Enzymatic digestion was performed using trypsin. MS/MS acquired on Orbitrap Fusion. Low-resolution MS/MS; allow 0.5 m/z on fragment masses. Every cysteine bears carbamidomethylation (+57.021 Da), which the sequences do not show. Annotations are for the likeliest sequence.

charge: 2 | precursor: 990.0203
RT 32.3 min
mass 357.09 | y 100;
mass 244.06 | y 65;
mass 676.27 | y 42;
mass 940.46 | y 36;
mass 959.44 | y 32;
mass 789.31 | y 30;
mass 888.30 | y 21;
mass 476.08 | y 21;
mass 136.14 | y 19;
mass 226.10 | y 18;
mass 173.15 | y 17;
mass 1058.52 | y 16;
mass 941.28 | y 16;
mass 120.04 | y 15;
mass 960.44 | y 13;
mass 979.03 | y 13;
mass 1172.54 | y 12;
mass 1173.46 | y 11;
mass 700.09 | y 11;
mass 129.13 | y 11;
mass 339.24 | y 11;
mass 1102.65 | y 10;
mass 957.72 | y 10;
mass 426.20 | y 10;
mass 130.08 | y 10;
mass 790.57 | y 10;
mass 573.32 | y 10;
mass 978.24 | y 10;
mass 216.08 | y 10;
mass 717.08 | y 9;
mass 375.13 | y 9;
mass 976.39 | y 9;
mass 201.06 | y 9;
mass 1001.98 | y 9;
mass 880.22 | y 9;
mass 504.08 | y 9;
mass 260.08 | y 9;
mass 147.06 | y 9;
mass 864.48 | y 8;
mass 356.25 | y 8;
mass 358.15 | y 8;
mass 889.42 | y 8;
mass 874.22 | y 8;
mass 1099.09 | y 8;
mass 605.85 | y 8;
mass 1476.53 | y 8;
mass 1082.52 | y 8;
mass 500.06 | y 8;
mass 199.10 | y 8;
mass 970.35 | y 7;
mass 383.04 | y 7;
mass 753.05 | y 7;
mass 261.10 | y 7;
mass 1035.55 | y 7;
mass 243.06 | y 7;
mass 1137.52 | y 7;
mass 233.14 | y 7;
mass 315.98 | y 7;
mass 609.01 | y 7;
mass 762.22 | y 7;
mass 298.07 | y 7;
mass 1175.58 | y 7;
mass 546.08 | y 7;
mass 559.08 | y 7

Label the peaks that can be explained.
120.04 [immonium F], 147.06 [y1], 216.08 [a2], 226.10 [b2-H2O], 243.06 [y2-NH3], 244.06 [b2], 260.08 [y2], 357.09 [b3], 358.15 [b3 M+1], 375.13 [y3], 476.08 [y4 or a4], 504.08 [b4], 676.27 [y6], 789.31 [y7], 888.30 [y8], 889.42 [y8 M+1], 959.44 [y9], 960.44 [y9 M+1], 1058.52 [y10], 1172.54 [y11]

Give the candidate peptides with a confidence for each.
NELFSSENVAVISLTDIK
Confidence in the match: 99%

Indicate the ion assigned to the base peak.
At m/z 357.09: b3, corresponding to the first 3 residues (NEL), charge 1+.

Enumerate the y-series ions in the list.
y1, y2, y3, y6, y7, y8, y9, y10 and y11.

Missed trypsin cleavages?
None.